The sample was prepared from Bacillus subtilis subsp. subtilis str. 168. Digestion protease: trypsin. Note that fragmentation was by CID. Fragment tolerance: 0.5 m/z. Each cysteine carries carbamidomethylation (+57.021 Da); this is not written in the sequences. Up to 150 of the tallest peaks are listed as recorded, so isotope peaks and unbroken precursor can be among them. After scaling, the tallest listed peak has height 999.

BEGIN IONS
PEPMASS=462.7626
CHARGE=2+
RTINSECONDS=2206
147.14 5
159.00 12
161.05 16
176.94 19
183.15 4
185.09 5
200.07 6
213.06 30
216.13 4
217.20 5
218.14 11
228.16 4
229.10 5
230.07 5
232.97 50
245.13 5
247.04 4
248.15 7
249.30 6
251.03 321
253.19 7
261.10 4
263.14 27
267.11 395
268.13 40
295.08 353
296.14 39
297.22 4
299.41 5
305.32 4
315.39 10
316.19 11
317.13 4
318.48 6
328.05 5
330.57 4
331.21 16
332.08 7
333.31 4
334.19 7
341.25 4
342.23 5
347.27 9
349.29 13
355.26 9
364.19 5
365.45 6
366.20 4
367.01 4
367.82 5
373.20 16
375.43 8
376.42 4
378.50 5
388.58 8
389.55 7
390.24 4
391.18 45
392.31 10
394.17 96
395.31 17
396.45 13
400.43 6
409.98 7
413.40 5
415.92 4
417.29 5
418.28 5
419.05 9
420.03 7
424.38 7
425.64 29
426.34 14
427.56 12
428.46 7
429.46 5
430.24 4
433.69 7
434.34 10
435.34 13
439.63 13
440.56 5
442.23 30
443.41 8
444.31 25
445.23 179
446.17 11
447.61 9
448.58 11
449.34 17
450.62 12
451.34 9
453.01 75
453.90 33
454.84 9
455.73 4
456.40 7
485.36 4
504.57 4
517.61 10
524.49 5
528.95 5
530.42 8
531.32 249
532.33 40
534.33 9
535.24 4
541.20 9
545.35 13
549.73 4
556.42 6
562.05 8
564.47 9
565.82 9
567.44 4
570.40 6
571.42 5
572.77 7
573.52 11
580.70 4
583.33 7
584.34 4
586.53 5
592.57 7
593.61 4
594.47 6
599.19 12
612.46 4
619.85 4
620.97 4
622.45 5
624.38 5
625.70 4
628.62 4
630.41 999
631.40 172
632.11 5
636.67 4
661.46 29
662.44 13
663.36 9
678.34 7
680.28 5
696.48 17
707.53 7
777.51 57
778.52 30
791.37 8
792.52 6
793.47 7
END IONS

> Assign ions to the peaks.
y5 (531.32); y6 (630.41); y7 (777.51); b2 (295.08); b3 (394.17); y4-H2O (442.23); a2 (267.11); b3 M+1 (395.31); y4-H2O M+1 (443.41); y5 M+1 (532.33); y6 M+1 (631.40)

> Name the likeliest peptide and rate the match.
{"FFVAELAK": 0.99}

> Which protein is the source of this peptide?
Acetylglutamate kinase (argB, P68729), residues 84 to 91.

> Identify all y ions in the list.
y5, y6 and y7.

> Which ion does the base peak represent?
What appears at m/z 630.41 is y6, namely the last 6 residues (VAELAK), charge 1+.